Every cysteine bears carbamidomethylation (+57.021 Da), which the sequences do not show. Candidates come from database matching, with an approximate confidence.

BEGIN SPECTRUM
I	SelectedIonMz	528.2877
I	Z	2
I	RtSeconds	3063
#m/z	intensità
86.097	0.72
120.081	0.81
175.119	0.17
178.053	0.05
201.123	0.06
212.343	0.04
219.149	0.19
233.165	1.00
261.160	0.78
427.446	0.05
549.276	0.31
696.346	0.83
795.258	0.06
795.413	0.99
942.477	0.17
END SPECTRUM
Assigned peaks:
* 233.165 = a2
* 795.413 = y6
* 696.346 = y5
* 120.081 = imm(F)
* 261.160 = b2
* 86.097 = imm(L/I)
* 549.276 = y4
* 942.477 = y7
* 175.119 = y1
Call: LFVFSTWR
Certainty: 99%
Alternative assignments: nothing close
PTMs: none | Precursor error: +0.8 ppm | Bond coverage: 5 of 7 | From protein: Phenylacetic acid degradation protein PaaC (RAM_07955, A0A9R0NT28)

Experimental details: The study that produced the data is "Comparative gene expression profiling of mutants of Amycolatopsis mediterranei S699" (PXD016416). Sample origin: Amycolatopsis mediterranei S699. The digesting enzyme was trypsin. Acquisition was done on Q Exactive.